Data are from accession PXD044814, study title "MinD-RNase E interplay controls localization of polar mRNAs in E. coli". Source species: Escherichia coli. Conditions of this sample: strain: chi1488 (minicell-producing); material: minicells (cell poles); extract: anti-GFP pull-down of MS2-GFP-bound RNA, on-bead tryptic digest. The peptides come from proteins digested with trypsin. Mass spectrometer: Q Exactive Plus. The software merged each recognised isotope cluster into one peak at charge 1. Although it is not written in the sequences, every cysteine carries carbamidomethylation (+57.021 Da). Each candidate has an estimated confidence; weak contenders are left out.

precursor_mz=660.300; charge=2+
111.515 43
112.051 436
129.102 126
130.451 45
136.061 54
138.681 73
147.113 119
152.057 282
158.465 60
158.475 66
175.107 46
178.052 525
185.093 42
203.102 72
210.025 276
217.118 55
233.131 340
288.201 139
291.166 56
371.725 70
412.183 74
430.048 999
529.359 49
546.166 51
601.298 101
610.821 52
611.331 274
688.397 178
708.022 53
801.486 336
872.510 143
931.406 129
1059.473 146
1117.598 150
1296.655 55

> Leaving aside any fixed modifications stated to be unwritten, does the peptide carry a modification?
Yes, modified as follows: oxidation on M1.

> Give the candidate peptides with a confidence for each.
{"M[Oxidation]LQSNEYFSGK": "99%"}

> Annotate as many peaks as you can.
- 129.102: y1-H2O
- 147.113: y1
- 233.131: a2
- 291.166: y3
- 601.298: y5
- 1059.473: y9

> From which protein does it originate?
Pyrimidine/purine nucleoside phosphorylase (ppnP, P0C039), residues 1 to 11.